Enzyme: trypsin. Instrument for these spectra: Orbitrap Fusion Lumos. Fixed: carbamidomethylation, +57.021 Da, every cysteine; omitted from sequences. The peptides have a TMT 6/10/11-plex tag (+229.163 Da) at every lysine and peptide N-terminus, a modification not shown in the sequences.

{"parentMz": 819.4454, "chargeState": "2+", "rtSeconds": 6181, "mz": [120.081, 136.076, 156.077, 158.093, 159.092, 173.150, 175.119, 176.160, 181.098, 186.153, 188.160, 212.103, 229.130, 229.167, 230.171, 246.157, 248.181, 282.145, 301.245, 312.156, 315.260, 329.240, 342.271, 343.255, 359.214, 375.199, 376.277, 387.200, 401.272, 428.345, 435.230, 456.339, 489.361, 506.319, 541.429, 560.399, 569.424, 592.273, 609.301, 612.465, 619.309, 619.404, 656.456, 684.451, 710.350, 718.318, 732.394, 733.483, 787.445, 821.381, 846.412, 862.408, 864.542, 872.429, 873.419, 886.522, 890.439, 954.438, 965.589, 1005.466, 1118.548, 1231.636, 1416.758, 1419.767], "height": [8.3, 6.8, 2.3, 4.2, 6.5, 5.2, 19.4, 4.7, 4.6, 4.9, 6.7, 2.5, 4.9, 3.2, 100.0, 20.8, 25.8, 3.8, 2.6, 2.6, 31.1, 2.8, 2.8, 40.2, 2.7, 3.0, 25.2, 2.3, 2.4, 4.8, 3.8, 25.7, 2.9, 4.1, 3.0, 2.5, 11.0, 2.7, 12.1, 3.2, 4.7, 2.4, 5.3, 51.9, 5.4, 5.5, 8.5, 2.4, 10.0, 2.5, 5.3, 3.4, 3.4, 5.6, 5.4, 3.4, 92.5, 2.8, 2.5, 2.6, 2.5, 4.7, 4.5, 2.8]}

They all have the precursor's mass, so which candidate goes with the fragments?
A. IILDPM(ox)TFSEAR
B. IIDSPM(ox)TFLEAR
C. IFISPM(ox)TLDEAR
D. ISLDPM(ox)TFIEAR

IILDPM(ox)TFSEAR, choice A. The counts of b and y ions that match are 10 for A, 5 for B, 4 for C and 4 for D.

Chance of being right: 0.99
Fragment assignments: 120.081: imm(F), 158.093: y(1)-NH3, 175.119: y(1), 229.130: y(2)-NH3, 230.171: intact tag, 246.157: y(2), 315.260: a(1), 343.255: b(1), 375.199: y(3), 428.345: a(2), 456.339: b(2), 541.429: a(3), 569.424: b(3), 592.273: y(5)-NH3, 609.301: y(5), 656.456: a(4), 684.451: b(4), 710.350: y(6), 787.445: prec-CH4SO++, 864.542: b(6)-CH4SO, 890.439: y(8)-CH4SO, 954.438: y(8), 965.589: b(7)-CH4SO, 1005.466: y(9)-CH4SO, 1118.548: y(10)-CH4SO, 1231.636: y(11)-CH4SO